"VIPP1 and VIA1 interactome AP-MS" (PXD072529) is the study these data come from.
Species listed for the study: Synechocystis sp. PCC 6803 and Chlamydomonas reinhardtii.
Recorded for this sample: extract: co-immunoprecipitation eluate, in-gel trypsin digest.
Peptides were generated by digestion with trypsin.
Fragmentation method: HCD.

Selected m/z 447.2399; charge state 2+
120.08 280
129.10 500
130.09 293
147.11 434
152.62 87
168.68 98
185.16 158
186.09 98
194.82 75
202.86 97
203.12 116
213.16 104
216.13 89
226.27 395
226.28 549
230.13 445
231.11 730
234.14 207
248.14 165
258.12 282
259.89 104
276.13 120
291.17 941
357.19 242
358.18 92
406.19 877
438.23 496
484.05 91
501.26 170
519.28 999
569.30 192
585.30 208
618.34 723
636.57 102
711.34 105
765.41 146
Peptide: QFVIDGSK
Est. probability: 99%
Modified residues: none; Formula: C40H64N10O13; Intensity explained: 70%; Backbone bonds with an ion: 7 of 7; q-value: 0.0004; Observed mass: 892.465 Da
What each peak is:
147.11	y1
234.14	y2
291.17	y3
406.19	y4
519.28	y5
618.34	y6
765.41	y7
276.13	b2
129.10	y1-H2O
130.09	y1-NH3
216.13	y2-H2O
501.26	y5-H2O
258.12	b2-H2O
357.19	b3-H2O
358.18	b3-NH3
585.30	b5-H2O
248.14	a2
438.23	p-H2O^2+
185.16	int(VI-CO)
213.16	int(VI)
120.08	imm(F)